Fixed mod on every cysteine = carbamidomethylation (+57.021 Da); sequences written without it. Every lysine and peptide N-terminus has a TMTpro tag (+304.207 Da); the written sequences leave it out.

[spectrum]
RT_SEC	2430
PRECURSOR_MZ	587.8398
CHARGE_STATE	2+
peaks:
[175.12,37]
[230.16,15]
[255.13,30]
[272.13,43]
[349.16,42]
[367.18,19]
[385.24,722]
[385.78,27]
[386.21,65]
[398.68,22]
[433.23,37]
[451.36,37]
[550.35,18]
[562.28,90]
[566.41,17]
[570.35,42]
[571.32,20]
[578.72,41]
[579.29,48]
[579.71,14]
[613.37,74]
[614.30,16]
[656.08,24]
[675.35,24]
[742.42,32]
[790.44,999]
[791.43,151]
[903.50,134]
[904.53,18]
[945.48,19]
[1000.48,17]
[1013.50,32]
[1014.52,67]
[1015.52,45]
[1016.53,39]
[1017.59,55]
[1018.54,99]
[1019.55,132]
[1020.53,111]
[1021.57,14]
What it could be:
#1 QEIDIPR (prob. 0.99)
Chemical formula: C45[13C]7H88N12[15N]2O16 | Precursor mass error: -2.4 ppm | Share of listed intensity explained: 69% | Protein match: Signal-transducing adaptor protein 1 (STAP1, Q9ULZ2) | Position in protein: 217-223 | Protein's organism: Homo sapiens | Neutral mass: 1173.665 Da
Identified fragments: 175.12: y(1), 255.13: y(2)-NH3, 272.13: y(2), 385.24: y(3), 433.23: b(1), 562.28: b(2), 613.37: y(5), 614.30: y(5)+i, 675.35: b(3), 742.42: y(6), 790.44: b(4), 791.43: b(4)+i, 903.50: b(5), 904.53: b(5)+i

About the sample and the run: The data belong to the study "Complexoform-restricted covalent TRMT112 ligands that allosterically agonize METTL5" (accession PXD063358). Material from Homo sapiens was analysed. Chemical proteomic (activity-based protein profiling) study of bicyclopyrrolidine acrylamide stereoprobes to find proteins they engage stereoselectively in human cancer cells, leading to a TRMT112 ligand that acts only in the METTL5 complex. These runs are fractions of one TMT multiplex from protein-directed ABPP in Ramos cells pretreated with non-alkyne competitors or DMSO and then with stereomatched alkyne probes. Conditions of this sample: strain: Ramos; material: cells; extract: streptavidin enrichment of probe-labelled proteins (protein-directed ABPP); method: TMT multiplex, MS3, Orbitrap; multiplexed conditions: DMSO or competitors FWG-1A, FWG-1B, FWG-2A, FWG-2B (50 µM, 3 h) followed by alkyne probes FWG-3A, FWG-3B, FWG-4A, FWG-4B (10 µM, 1 h); fraction: 04. For digestion, trypsin was used. Peptide fragmentation: CID. The fragment scans are low resolution (about ±0.5 m/z).